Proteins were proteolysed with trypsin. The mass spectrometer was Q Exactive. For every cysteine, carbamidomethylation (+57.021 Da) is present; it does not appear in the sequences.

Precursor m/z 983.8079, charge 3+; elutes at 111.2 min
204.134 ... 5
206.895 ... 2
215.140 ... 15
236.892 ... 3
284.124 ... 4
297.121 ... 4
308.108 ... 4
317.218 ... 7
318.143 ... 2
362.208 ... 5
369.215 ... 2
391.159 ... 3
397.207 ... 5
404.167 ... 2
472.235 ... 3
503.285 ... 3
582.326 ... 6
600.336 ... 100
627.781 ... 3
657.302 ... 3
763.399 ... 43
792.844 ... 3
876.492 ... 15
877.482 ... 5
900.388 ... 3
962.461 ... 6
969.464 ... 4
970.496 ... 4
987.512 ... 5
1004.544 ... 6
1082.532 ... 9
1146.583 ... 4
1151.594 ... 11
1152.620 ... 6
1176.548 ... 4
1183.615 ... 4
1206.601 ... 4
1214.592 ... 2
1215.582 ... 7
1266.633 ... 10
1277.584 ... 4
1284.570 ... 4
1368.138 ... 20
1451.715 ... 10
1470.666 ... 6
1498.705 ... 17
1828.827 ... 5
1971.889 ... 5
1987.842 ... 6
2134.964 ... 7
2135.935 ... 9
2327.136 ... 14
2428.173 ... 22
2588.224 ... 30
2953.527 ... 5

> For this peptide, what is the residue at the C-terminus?
Lysine [K].

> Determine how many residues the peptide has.
Peptide length = 25 residues.

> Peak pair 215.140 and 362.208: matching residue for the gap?
Observed difference: 147.068. Matching residue: phenylalanine (F). Residue mass: 147.068.

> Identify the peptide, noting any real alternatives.
TIFCTYLQRDAEGQDFQLYPGELGK 0.99

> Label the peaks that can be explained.
| m/z | ion |
|---|---|
| 204.134 | y2 |
| 215.140 | b2 |
| 284.124 | PGE internal |
| 308.108 | FC internal |
| 317.218 | y3 |
| 318.143 | YPG internal |
| 362.208 | b3 |
| 391.159 | QDF internal |
| 397.207 | PGEL internal |
| 503.285 | y5 |
| 582.326 | y6-H2O |
| 600.336 | y6 |
| 763.399 | y7 |
| 876.492 | y8 |
| 987.512 | y9-NH3 |
| 1004.544 | y9 |
| 1082.532 | y19 2+ |
| 1151.594 | y10 |
| 1214.592 | y21 2+ |
| 1266.633 | y11 |
| 1368.138 | y23 2+ |
| 1451.715 | y13 |
| 1498.705 | b12 |
| 2327.136 | y20 |
| 2428.173 | y21 |
| 2588.224 | y22 |